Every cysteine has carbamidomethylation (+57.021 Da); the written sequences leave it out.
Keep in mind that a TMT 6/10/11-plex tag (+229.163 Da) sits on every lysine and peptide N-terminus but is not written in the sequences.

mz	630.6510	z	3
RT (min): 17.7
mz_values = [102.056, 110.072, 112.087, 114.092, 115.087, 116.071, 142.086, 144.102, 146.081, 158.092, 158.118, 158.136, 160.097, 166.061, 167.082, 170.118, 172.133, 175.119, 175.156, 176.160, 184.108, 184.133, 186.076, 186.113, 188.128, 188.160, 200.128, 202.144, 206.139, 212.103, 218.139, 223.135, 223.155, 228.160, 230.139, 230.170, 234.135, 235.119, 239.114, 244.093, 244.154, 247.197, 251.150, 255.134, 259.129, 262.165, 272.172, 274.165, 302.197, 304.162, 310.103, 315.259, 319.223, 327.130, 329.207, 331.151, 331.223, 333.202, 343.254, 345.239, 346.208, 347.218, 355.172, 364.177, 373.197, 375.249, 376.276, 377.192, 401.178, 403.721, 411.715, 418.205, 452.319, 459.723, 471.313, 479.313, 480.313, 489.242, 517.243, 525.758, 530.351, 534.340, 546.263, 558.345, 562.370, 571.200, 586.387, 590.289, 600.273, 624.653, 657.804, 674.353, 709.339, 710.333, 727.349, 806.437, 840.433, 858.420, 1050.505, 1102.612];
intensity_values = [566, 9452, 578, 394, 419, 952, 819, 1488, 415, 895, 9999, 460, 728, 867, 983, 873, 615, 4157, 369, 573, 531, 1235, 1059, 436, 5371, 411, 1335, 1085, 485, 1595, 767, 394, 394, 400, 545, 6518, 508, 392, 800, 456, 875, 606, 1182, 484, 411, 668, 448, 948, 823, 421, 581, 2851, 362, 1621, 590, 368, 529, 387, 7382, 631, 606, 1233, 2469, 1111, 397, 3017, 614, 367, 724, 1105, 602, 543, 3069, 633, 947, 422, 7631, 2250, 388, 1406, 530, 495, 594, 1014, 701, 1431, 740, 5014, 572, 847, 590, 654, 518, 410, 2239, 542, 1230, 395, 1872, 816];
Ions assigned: Imm-H (110.072); b2 (480.313); b1 (343.254); cleaved tag (230.170); y5 (590.289); y1 (175.119); a2 (452.319); a1 (315.259); y6-H2O++ (355.172); y4 (489.242); y6 (727.349); b7 (1050.505); internal PND (327.130); internal PN (212.103); internal PNDED (571.200); b7++ (525.758); y7 (840.433); internal IH (251.150); y6++ (364.177); b5++ (403.721); y1-NH3 (158.092); internal HT (239.114); y3-NH3 (401.178); b4++ (346.208); y7-H2O++ (411.715); Imm-R-NH3 (112.087); y10++ (600.273); Imm-E (102.056); y3 (418.205); b5 (806.437); internal PN-CO (184.108); y6-H2O (709.339); internal NE (244.093); y2 (304.162); b13++ (858.420); internal IH-CO (223.155); internal HP (235.119); b7-NH3++ (517.243)
Interpretation: LHPNDEDIHTANER (confidence 0.99)
Mods: only the fixed ones
Theoretical neutral mass: 1888.9230 Da
Precursor mass error: +4.3 ppm
Intensity explained: 57%
Backbone bonds with an ion: 11 of 13
Species: Mus musculus
Neutral mass: 1888.931 Da

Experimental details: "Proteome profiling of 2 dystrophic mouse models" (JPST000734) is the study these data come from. In terms of species, the sample is from Mus musculus. Conditions of this sample: strain: C57BL/6 background; material: tibialis anterior muscle; health: mixed: healthy and Duchenne muscular dystrophy models; multiplexed genotypes: wild type, mdx, mdx52 (3 mice each); fraction: IEF fraction 66. Proteolytic enzyme: trypsin. The instrument was Q Exactive, and the fragmentation method was HCD.